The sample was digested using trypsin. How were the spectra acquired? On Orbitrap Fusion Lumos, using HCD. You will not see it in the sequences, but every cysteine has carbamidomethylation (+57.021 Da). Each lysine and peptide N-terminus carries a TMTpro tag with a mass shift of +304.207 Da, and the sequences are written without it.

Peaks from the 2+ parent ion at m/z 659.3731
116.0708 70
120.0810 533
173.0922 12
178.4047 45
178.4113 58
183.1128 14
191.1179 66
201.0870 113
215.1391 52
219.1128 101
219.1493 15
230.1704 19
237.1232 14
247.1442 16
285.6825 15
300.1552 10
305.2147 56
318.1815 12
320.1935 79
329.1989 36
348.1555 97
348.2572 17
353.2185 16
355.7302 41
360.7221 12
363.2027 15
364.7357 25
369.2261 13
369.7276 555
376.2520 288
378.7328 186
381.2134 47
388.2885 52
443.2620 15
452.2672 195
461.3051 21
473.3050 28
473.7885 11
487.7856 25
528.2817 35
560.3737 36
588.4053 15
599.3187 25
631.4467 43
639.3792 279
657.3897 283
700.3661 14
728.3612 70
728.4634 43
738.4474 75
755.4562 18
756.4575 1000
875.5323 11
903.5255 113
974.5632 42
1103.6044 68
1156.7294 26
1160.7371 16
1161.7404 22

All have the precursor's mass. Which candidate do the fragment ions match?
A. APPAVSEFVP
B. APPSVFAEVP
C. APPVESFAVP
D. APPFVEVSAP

B

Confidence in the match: secure
Identified fragments:
| m/z | ion |
|---|---|
| 116.0708 | y1 |
| 215.1391 | y2 |
| 376.2520 | b1 |
| 473.3050 | b2 |
| 657.3897 | b4 |
| 756.4575 | b5 |
| 903.5255 | b6 |
| 974.5632 | b7 |
| 1103.6044 | b8 |
| 639.3792 | b4-H2O |
| 738.4474 | b5-H2O |
| 348.2572 | a1 |
| 728.4634 | a5 |
| 875.5323 | a6 |
| 173.0922 | internal AE-CO |
| 191.1179 | internal FA-CO |
| 201.0870 | internal AE |
| 219.1128 | internal FA |
| 219.1493 | internal VF-CO |
| 247.1442 | internal VF |
| 300.1552 | internal AEV |
| 318.1815 | internal VFA |
| 348.1555 | internal FAE |
| 381.2134 | internal PPSV |
| 528.2817 | internal PPSVF |
| 599.3187 | internal PPSVFA |
| 120.0810 | imm(F) |
| 305.2147 | tag ion |